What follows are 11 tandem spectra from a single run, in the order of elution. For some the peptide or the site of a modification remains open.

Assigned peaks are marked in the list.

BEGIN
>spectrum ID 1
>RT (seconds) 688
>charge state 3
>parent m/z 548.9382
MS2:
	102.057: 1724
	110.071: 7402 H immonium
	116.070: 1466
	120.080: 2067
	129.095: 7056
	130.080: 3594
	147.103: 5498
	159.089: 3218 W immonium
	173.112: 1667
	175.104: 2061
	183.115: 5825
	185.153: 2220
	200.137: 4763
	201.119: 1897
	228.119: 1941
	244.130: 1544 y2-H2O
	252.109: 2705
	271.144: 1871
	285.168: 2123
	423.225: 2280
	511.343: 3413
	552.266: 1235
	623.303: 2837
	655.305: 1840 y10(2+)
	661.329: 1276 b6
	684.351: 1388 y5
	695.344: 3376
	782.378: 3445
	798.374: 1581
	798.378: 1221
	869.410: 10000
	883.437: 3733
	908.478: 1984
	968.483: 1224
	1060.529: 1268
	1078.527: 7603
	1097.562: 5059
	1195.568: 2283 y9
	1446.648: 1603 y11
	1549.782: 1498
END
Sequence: VVHNPNNWHWVDK (60%)

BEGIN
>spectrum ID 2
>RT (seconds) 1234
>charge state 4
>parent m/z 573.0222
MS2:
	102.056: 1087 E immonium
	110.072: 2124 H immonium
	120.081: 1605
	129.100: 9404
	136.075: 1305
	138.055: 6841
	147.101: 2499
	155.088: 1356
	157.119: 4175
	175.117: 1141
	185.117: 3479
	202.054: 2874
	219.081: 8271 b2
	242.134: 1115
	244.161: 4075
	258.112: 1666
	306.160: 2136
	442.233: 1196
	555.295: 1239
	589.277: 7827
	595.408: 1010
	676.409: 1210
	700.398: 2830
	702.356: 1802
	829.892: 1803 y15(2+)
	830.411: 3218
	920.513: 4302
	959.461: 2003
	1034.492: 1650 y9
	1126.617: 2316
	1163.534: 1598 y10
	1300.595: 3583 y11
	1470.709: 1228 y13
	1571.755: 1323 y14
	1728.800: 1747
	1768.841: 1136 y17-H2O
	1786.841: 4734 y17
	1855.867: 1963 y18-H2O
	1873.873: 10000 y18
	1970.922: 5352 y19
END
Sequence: AM[Oxidation]VPSGASTGIHEALEMRDGDK as its M+1 isotope (90%)
Modified residues: oxidation on M2; Stretches of unproven order: A1-M2, G6-A7, G10-I11, A14-K22

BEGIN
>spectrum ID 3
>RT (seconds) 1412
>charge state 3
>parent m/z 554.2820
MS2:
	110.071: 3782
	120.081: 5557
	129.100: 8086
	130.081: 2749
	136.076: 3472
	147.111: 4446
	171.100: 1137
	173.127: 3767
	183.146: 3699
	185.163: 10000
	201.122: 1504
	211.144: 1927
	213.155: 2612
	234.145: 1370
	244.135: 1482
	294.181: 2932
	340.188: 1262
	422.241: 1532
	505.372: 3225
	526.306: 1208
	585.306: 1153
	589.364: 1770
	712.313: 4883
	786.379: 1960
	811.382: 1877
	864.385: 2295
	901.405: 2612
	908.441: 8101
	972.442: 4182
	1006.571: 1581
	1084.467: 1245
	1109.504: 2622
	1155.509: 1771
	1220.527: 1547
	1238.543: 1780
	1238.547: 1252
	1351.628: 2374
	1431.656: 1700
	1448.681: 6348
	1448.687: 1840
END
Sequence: not identified

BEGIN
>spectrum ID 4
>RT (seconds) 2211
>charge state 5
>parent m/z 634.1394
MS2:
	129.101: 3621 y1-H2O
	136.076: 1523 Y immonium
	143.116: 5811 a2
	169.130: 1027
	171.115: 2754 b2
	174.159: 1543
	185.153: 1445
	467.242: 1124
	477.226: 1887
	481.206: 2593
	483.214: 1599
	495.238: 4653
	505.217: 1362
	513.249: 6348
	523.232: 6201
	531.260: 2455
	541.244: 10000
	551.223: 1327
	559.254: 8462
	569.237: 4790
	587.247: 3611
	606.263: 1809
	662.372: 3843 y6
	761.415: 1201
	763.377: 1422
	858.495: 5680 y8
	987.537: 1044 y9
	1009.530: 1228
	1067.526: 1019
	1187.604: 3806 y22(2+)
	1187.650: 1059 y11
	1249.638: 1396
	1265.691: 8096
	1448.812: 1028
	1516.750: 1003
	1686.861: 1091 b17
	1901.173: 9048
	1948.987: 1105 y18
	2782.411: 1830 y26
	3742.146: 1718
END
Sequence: AVVLASHLGRPN[Deamidated]GSPNDKYSLEPVSVELSK as its M+2 isotope (80%); alternatively AVVLASHLGRPNGSPN[Deamidated]DKYSLEPVSVELSK as its M+2 isotope (5%)

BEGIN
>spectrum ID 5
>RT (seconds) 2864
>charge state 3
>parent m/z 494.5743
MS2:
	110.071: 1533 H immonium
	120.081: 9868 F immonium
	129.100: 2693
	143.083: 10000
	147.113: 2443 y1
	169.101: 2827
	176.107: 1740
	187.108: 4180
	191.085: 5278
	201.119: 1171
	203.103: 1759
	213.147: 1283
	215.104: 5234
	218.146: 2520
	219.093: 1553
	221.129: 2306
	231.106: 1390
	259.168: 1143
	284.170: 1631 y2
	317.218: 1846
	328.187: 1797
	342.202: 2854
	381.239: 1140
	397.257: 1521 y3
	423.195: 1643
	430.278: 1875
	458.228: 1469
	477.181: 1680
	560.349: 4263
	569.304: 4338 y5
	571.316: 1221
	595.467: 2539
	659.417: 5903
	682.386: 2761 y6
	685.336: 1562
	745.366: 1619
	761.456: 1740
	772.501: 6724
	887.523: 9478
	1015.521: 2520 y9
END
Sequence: TMFSEGFLGDLHK (55%); alternatively SMFTEGFLGDLHK (35%)
The evidence is split between these peptides.

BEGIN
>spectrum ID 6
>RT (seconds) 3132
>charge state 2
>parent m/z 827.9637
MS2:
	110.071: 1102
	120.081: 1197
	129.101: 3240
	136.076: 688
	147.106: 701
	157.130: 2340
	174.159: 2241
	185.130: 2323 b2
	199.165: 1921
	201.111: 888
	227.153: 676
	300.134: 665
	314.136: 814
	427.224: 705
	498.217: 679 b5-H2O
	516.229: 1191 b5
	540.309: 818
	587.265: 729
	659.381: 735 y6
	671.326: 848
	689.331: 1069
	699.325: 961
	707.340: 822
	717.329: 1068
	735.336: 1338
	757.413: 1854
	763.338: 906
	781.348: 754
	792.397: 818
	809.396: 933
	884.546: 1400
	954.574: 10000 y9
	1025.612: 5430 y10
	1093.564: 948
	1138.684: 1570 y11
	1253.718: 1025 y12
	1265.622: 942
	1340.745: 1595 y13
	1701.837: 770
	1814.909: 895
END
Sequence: ALESDIAPVVVLASNR as its M+1 isotope (90%)
Modified residues: none; Stretches of unproven order: A1-L2, P8-V10, V11-R16

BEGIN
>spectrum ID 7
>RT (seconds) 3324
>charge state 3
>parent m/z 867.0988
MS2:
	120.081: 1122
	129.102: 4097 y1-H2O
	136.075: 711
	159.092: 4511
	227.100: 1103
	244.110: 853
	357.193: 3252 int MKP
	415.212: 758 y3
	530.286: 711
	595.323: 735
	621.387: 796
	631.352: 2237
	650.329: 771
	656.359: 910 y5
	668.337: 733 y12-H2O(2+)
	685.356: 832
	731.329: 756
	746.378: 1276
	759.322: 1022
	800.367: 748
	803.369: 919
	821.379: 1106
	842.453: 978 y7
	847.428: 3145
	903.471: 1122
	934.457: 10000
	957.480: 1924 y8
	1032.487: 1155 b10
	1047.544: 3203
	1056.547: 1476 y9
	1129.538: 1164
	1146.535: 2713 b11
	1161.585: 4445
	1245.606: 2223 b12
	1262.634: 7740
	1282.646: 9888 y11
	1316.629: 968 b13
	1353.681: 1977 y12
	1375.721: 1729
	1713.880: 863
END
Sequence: SMKPMSVDGVNVAPEVDSVLQHMK as its M+1 isotope (90%)
Modified residues: none; Stretches of unproven order: S1-V10, P14-E15, S18-V19, L20-Q21, H22-K24

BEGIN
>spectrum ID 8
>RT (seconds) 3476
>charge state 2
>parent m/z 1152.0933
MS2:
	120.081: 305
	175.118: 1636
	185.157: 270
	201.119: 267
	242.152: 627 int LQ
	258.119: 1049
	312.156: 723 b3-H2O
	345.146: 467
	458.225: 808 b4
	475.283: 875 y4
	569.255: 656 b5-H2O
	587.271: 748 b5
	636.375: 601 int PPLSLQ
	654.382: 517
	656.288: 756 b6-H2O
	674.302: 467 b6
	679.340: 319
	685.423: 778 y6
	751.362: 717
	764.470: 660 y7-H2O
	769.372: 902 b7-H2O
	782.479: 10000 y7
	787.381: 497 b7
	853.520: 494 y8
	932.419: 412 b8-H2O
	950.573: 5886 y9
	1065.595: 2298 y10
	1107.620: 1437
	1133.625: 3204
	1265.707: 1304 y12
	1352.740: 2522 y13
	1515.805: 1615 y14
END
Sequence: ESLQESLYSSIDPAPPLSLQK as its M+1 isotope (99%)
Modified residues: none; Stretches of unproven order: E1-Q4, S10-I11, P16-L17, S18-K21

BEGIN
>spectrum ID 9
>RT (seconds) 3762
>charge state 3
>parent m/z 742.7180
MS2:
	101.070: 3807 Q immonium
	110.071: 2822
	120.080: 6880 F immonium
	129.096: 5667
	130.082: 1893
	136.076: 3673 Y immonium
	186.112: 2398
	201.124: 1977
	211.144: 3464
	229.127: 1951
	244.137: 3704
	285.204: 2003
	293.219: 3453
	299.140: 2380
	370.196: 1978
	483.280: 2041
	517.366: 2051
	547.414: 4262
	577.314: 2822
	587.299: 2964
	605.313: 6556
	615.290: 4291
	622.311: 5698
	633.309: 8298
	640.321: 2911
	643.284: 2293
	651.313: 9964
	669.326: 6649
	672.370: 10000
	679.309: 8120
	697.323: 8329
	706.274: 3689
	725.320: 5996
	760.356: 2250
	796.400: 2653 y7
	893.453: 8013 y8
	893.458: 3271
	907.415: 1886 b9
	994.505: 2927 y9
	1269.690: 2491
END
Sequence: SGQFTGLTDIPLTPYGVAQMK as its M+2 isotope (60%)

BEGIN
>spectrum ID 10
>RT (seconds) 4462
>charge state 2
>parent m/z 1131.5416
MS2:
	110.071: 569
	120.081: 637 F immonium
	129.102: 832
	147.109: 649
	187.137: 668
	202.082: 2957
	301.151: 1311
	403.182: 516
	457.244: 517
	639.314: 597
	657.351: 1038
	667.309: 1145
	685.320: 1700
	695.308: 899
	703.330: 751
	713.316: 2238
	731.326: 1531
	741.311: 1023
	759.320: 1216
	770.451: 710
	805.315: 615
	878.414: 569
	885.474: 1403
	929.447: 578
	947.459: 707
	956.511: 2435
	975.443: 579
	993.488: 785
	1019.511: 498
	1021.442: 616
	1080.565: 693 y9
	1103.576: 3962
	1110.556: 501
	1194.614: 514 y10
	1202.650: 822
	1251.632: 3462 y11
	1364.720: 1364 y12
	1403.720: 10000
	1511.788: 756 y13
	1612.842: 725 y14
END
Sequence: DLDM[Oxidation]SATFIGNSTSIQELFR as its M+1 isotope (90%)
Modified residues: oxidation on M4; Stretches of unproven order: D1-A6, S12-R20

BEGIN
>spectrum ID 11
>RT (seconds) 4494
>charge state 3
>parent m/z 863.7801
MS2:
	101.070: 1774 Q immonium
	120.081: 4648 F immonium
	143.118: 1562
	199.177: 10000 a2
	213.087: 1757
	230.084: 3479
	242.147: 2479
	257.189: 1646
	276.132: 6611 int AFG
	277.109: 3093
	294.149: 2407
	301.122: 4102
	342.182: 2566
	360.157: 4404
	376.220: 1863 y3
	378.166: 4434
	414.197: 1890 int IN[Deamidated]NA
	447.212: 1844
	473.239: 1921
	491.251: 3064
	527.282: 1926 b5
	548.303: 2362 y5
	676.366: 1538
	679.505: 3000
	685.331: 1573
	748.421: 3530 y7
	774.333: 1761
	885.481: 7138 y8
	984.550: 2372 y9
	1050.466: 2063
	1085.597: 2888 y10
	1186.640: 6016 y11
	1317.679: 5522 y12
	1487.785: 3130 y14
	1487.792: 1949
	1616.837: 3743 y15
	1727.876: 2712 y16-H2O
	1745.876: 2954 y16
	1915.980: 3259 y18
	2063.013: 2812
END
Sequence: IIN[Deamidated]NAFGIEEGLMTTVHSITATQK (50%); alternatively IINN[Deamidated]AFGIEEGLMTTVHSITATQK (45%)
The fragments leave the site open.

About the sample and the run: Protease: trypsin.